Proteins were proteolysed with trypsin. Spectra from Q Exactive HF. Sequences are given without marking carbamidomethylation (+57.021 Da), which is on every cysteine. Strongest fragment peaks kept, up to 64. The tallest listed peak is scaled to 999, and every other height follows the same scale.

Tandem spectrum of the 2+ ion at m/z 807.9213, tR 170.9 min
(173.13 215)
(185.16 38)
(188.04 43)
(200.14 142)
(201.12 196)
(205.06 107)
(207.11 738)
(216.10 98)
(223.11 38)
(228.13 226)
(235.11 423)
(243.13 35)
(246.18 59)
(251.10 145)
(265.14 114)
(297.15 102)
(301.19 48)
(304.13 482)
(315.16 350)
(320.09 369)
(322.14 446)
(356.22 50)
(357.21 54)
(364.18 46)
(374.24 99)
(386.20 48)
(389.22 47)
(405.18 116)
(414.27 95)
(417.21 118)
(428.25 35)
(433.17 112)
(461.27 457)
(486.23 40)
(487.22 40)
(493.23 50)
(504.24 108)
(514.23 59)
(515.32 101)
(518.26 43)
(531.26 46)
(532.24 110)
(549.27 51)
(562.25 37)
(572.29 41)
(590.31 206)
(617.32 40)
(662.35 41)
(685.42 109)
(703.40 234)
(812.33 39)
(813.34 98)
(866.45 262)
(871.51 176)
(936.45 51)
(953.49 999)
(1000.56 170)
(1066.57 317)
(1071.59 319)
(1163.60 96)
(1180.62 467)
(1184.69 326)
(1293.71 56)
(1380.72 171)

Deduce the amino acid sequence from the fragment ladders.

The neutral mass calculated from the precursor m/z 807.9213 and charge 2+ is 1613.828 Da.

Take water plus a proton (19.018) as the start and read the y series from the C-terminus:
y2 246.18: +227.16 = a gap consistent with K + V
y3 374.24: +128.06 = Q
y4 461.27: +87.03 = S
y5 590.31: +129.04 = E
y6 703.40: +113.09 = L/I
y7 866.45: +163.05 = Y
y8 953.49: +87.04 = S
y9 1066.57: +113.08 = L/I
y10 1180.62: +114.05 = N
y11 1293.71: +113.09 = L/I
Taking the last y ion from MH+ leaves 321.13 = a stretch of undetermined residues

With a proton (1.007) as the starting point, the b ladder from the N-terminus reads:
b2 235.11: +234.10 = a gap consistent with A + Y, or F + S, or H + P
b3 322.14: +87.03 = S
b5 549.27: +227.13 = a gap consistent with A + R, or L/I + N, or Q + V
b6 662.35: +113.08 = L/I

These singly charged ions give only part of the sequence: <234.10>SLNLSYLESQ<227.16>. Mass does not tell L from I, so L stands for either.

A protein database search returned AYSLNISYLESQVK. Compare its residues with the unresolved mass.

The gap of 234.10 is AY, calculated 234.100.
The gap of 227.16 is VK, calculated 227.163.
Whole peptide: calculated 1613.830 Da, measured 1613.828.

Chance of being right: 99%
Assignments: y8 953.49 | a2 207.11 | b3-H2O 304.13 | y10 1180.62 | y4 461.27 | b3 322.14 | b2 235.11 | internal SLN 315.16 | y9 1066.57 | y7 866.45 | y6 703.40 | internal LN 228.13 | internal SL-CO 173.13 | y5 590.31 | internal SL 201.12 | y12 1380.72 | internal YS 251.10 | internal LN-CO 200.14 | b4-H2O 417.21 | b5-NH3 532.24 | internal SLN-H2O 297.15 | y3 374.24 | internal SQ 216.10 | y10-NH3 1163.60 | y2 246.18 | y11 1293.71 | y3-NH3 357.21 | b5 549.27 | internal SYLE 493.23 | y3-H2O 356.22 | b5-H2O 531.26 | internal YSL 364.18 | y5-H2O 572.29 | b6 662.35 | internal YS-CO 223.11 | internal SLNI 428.25 | internal LE 243.13